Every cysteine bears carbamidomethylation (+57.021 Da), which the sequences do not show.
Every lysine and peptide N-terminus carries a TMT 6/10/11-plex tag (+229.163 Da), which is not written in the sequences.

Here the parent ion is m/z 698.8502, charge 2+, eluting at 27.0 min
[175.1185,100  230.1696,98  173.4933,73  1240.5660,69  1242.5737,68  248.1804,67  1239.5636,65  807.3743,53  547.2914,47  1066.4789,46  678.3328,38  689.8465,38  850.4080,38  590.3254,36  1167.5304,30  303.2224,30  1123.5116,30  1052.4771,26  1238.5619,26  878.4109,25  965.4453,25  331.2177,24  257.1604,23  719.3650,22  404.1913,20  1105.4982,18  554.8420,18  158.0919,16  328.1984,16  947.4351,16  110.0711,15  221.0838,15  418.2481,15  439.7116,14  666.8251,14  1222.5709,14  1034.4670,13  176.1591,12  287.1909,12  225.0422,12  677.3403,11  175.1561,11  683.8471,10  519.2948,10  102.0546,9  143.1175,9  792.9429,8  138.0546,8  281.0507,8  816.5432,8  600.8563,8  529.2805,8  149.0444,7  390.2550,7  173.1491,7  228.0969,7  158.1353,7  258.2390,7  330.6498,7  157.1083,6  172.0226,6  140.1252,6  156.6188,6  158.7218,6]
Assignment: TSEMEASSAVR
Certainty: secure, 99%
PTMs: only the fixed ones | Molecular formula: C53[13C]4H98N15[15N]O22S | Theoretical neutral mass: 1395.6867 Da | Mass error: -0.6 ppm | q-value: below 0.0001 | Observed mass: 1395.686 Da
Peak identities:
[175.1185,100(y1)  230.1696,98(whole tag)  173.4933,73(none)  1240.5660,69(none)  1242.5737,68(none)  248.1804,67(none)  1239.5636,65(none)  807.3743,53(b5)  547.2914,47(b3)  1066.4789,46(y10)  678.3328,38(b4)  689.8465,38(parent-H2O^2)  850.4080,38(y8)  590.3254,36(y6)  1167.5304,30(none)  303.2224,30(a1)  1123.5116,30(b9)  1052.4771,26(b8)  1238.5619,26(none)  878.4109,25(b6)  965.4453,25(b7)  331.2177,24(b1)  257.1604,23(y2-NH3)  719.3650,22(y7)  404.1913,20(none)  1105.4982,18(b9-H2O)  554.8420,18(none)  158.0919,16(y1-NH3)  328.1984,16(y3-NH3)  947.4351,16(b7-H2O)  110.0711,15(none)  221.0838,15(none)  418.2481,15(b2)  439.7116,14(none)  666.8251,14(none)  1222.5709,14(b10)  1034.4670,13(b8-H2O)  176.1591,12(none)  287.1909,12(none)  225.0422,12(none)  677.3403,11(none)  175.1561,11(none)  683.8471,10(none)  519.2948,10(none)  102.0546,9(E immonium)  143.1175,9(none)  792.9429,8(none)  138.0546,8(none)  281.0507,8(none)  816.5432,8(none)  600.8563,8(none)  529.2805,8(b3-H2O)  149.0444,7(none)  390.2550,7(a2)  173.1491,7(none)  228.0969,7(none)  158.1353,7(none)  258.2390,7(none)  330.6498,7(none)  157.1083,6(y1-H2O)  172.0226,6(none)  140.1252,6(none)  156.6188,6(none)  158.7218,6(none)]

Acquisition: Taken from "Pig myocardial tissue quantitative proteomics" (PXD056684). This one is from Sus scrofa domesticus. Sample conditions: strain: Large White; material: myocardial tissue. Cleaved with trypsin. Acquisition: HCD on Orbitrap Fusion.